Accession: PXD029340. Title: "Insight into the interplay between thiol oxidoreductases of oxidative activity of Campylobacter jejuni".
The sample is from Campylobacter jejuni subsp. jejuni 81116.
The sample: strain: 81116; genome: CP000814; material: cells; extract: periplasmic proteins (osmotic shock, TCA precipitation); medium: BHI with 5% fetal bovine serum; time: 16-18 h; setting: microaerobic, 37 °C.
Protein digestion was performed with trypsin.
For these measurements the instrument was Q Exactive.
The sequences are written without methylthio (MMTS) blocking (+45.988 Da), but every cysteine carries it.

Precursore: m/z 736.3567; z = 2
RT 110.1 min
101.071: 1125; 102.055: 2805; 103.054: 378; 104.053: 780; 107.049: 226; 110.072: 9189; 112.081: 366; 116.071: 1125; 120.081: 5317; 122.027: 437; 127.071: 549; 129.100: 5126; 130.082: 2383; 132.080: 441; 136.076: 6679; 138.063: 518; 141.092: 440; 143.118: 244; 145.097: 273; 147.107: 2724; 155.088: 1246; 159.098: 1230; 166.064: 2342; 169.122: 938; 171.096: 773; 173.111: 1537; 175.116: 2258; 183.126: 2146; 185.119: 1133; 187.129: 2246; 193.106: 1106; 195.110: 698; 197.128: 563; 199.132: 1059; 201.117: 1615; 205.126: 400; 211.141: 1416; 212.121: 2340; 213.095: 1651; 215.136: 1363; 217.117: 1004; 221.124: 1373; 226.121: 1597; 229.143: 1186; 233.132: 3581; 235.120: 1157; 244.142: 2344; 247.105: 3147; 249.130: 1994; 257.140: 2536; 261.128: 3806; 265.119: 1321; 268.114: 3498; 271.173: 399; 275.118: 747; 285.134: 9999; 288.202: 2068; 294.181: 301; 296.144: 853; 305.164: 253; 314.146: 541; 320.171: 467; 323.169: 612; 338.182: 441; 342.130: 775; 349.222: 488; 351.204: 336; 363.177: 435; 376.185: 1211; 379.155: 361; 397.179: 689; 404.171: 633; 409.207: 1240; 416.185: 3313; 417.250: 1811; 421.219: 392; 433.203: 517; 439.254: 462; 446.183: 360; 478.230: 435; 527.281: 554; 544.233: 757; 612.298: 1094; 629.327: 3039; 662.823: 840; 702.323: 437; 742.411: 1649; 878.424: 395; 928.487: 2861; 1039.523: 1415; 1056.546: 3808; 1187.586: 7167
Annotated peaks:
ion	m/z
y1 +R	175.116
y2 +I	288.202
y5 +PDE	629.327
y6 +L	742.411
y7 +W	928.487
y8 +Q	1056.546
y9 +M	1187.586
y10++ +H	662.823
b2 +FH	285.134
b4 +MQ	544.233
y2-NH3	271.173
y5-NH3	612.298
y8-NH3	1039.523
a2	257.140
internal PDE	342.130
internal MQW	446.183
imm(Q)	101.071
imm(E)	102.055
imm(M)	104.053
imm(H)	110.072
imm(F)	120.081
First choice: FHMQWLPDEIR (strong, 90%)
Mods: none
Molecular formula: C68H98N18O17S
Calculated mass: 1470.7078 Da
Mass error: -6.1 ppm
Matched intensity: 40%
Cleavages seen: 8 of 10
Neutral mass: 1470.699 Da